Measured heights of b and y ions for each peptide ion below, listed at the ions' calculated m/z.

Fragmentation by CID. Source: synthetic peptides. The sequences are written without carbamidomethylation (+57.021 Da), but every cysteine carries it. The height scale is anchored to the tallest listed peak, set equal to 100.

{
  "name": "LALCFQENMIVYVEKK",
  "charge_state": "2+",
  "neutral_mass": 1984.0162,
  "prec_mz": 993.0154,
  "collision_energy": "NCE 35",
  "mz_values": [298.213, 404.250, 458.243, 503.319, 505.291, 562.313, 605.312, 626.834, 666.382, 690.863, 733.370, 764.397, 765.451, 844.413, 862.413, 878.535, 900.955, 919.963, 936.473, 976.456, 1009.575, 1107.496, 1123.618, 1220.580, 1252.661, 1319.649, 1380.719, 1482.712, 1527.788, 1581.780, 1687.818, 1710.823, 1838.918],
  "intensity_values": [2, 19, 10, 36, 3, 5, 8, 6, 78, 11, 22, 25, 68, 100, 44, 41, 89, 22, 43, 51, 19, 30, 56, 32, 67, 30, 48, 16, 60, 11, 8, 11, 5],
  "ion": ["b3", "y3", "b4", "y4", "y8^2", "y9^2", "b5", "y10^2", "y5", "y11^2", "b6", "y12^2", "y6", "y13^2", "b7", "y7", "y14^2", "b15^2", "y15^2", "b8", "y8", "b9", "y9", "b10", "y10", "b11", "y11", "b12", "y12", "b13", "y13", "b14", "b15"]
}

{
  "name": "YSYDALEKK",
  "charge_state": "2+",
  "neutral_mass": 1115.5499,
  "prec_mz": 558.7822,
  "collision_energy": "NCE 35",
  "mz_values": [251.103, 275.208, 352.203, 404.250, 414.166, 433.735, 477.251, 485.729, 517.334, 529.193, 588.372, 600.230, 703.398, 713.314, 842.357, 866.462, 953.494, 970.452],
  "intensity_values": [31, 37, 1, 8, 1, 53, 63, 1, 19, 29, 66, 3, 53, 5, 16, 100, 35, 6],
  "ion": ["b2", "y2", "y6^2", "y3", "b3", "y7^2", "y8^2", "b8^2", "y4", "b4", "y5", "b5", "y6", "b6", "b7", "y7", "y8", "b8"]
}

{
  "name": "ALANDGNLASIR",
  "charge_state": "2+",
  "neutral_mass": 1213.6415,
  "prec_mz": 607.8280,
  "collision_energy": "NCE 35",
  "mz_values": [175.119, 185.128, 256.166, 288.203, 337.203, 365.714, 370.208, 375.235, 423.227, 446.272, 480.249, 485.235, 515.767, 542.257, 559.356, 572.309, 656.300, 673.399, 730.421, 769.384, 840.421, 845.448, 927.453, 959.490, 1030.528, 1040.537],
  "intensity_values": [4, 7, 11, 14, 2, 2, 9, 68, 5, 61, 9, 42, 100, 18, 33, 67, 5, 11, 49, 16, 19, 37, 7, 39, 37, 7],
  "ion": ["y1", "b2", "b3", "y2", "y6^2", "y7^2", "b4", "y3", "y8^2", "y4", "y9^2", "b5", "y10^2", "b6", "y5", "y11^2", "b7", "y6", "y7", "b8", "b9", "y8", "b10", "y9", "y10", "b11"]
}

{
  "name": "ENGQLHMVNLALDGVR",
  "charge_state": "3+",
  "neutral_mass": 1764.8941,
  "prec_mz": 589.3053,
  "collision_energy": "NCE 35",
  "mz_values": [175.119, 244.093, 274.187, 280.164, 315.682, 331.209, 340.162, 372.224, 405.682, 429.173, 446.236, 455.216, 478.780, 512.237, 542.257, 544.300, 559.320, 568.779, 604.298, 612.830, 630.357, 660.840, 669.372, 679.316, 718.354, 733.401, 743.441, 746.864, 761.912, 796.398, 810.356, 818.933, 857.484, 909.425],
  "intensity_values": [1, 3, 1, 2, 2, 13, 2, 3, 2, 3, 36, 3, 1, 3, 3, 4, 100, 13, 9, 4, 35, 4, 4, 2, 6, 3, 7, 2, 19, 3, 4, 2, 11, 2],
  "ion": ["y1", "b2", "y2", "y5^2", "y6^2", "y3", "b6^2", "y7^2", "b7^2", "b4", "y4", "b8^2", "y9^2", "b9^2", "b5", "y10^2", "y5", "b10^2", "b11^2", "y11^2", "y6", "b12^2", "y12^2", "b6", "b13^2", "y13^2", "y7", "b14^2", "y14^2", "b15^2", "b7", "y15^2", "y8", "b8"]
}

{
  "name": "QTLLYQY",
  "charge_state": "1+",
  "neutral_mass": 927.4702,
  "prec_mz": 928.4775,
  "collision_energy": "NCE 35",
  "mz_values": [310.140, 343.198, 456.282, 473.203, 586.287, 619.345, 699.371, 747.404, 800.419],
  "intensity_values": [8, 6, 41, 34, 14, 66, 27, 100, 5],
  "ion": ["y2", "b3", "b4", "y3", "y4", "b5", "y5", "b6", "y6"]
}

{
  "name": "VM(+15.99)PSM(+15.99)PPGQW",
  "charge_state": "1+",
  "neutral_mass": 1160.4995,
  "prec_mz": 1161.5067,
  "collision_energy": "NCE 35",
  "mz_values": [487.230, 578.231, 584.283, 675.284, 731.318, 829.358, 915.403, 957.417, 1062.438],
  "intensity_values": [2, 2, 100, 1, 6, 2, 97, 21, 1],
  "ion": ["y4", "b5", "y5", "b6", "y6", "b8", "y8", "b9", "y9"]
}

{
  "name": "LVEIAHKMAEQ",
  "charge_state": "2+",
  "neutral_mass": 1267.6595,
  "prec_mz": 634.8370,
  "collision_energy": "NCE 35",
  "mz_values": [213.160, 276.119, 332.195, 342.202, 347.156, 372.179, 396.242, 407.697, 455.286, 461.763, 464.239, 478.197, 497.281, 526.324, 528.761, 561.802, 578.295, 606.292, 663.382, 743.350, 791.477, 814.388, 922.518, 927.472, 993.555, 1056.514, 1122.598],
  "intensity_values": [21, 5, 2, 35, 4, 3, 2, 9, 18, 3, 18, 9, 5, 29, 95, 100, 28, 47, 27, 84, 18, 76, 19, 32, 52, 29, 61],
  "ion": ["b2", "y2", "b6^2", "b3", "y3", "y6^2", "b7^2", "y7^2", "b4", "b8^2", "y8^2", "y4", "b9^2", "b5", "y9^2", "b10^2", "y10^2", "y5", "b6", "y6", "b7", "y7", "b8", "y8", "b9", "y9", "b10"]
}

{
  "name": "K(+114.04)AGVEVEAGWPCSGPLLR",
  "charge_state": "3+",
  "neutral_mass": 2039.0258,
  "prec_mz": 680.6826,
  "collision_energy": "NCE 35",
  "mz_values": [288.203, 300.161, 314.182, 450.242, 470.272, 478.246, 498.340, 543.282, 555.361, 571.285, 571.792, 599.315, 607.311, 619.812, 642.393, 671.832, 698.383, 699.827, 721.366, 743.343, 771.854, 785.888, 802.424, 827.426, 863.933, 876.922, 898.463, 899.477, 933.464, 955.484, 1085.556, 1141.564, 1142.578],
  "intensity_values": [2, 1, 1, 100, 5, 2, 6, 12, 7, 49, 26, 4, 9, 7, 10, 12, 6, 4, 2, 4, 8, 4, 5, 6, 2, 3, 6, 87, 6, 13, 2, 20, 18],
  "ion": ["y2", "b5^2", "b2", "y8^2", "b4", "b9^2", "y4", "y9^2", "y5", "b10^2", "y10^2", "b5", "y11^2", "b11^2", "y6", "y12^2", "b6", "b12^2", "y13^2", "b13^2", "b14^2", "y14^2", "y7", "b7", "y16^2", "b16^2", "b8", "y8", "b17^2", "b9", "y9", "b10", "y10"]
}